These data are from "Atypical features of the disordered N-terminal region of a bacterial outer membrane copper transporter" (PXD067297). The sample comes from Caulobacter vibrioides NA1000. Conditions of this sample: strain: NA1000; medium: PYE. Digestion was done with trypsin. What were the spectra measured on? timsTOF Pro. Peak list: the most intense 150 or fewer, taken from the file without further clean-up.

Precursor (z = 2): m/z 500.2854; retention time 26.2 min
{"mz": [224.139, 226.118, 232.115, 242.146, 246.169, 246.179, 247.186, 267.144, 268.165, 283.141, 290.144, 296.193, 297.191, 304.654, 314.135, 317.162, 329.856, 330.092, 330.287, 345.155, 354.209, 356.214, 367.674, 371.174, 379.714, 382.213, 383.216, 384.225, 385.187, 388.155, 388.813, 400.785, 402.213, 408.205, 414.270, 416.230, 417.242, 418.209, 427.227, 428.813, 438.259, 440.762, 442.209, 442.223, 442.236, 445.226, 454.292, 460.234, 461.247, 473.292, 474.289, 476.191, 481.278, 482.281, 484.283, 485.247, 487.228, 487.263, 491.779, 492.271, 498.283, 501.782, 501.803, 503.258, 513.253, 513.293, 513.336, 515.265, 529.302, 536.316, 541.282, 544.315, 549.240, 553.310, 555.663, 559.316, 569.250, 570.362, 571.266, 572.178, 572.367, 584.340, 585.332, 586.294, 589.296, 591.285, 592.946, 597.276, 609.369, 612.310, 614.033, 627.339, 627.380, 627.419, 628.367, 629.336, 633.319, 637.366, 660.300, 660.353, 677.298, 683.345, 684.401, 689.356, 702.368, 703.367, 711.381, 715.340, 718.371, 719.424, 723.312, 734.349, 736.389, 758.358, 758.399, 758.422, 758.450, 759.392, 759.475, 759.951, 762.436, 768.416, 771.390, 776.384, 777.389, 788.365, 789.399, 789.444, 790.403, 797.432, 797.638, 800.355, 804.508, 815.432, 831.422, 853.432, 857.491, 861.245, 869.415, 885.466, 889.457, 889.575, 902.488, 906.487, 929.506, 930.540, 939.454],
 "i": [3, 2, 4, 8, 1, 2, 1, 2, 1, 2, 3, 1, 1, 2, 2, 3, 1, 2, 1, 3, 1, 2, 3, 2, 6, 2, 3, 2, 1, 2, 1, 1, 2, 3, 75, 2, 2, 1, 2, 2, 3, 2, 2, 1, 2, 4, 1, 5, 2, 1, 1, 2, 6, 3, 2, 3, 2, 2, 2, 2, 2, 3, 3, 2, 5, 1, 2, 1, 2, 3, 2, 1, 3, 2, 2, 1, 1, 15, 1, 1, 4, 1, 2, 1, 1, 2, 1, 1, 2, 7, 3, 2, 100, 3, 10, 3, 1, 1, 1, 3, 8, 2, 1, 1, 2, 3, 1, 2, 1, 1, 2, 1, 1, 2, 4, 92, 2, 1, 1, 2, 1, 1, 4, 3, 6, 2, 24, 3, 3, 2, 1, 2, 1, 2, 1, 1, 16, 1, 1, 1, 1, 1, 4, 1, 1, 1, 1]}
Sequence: AAVMGGVPAVK, probability 99%
Calculated mass: 998.5583 Da; Mass error: -2.0 ppm; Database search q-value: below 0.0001; Species: Caulobacter vibrioides; Cleavage: one end was not made by the enzyme; Residues whose order the peaks leave open: V10-K11
Ions assigned: b3-H2O at 224.139; b3 at 242.146; y2 at 246.179; int VPA at 268.165; int VMGG at 345.155; y8^2 at 379.714; y4 at 414.270; b6 at 487.228; prec-NH3^2 at 491.779; y5 at 513.336; y6 at 570.362; b7 at 586.294; y7 at 627.380; b8 at 683.345; b9-H2O at 736.389; y8 at 758.422; y9 at 857.491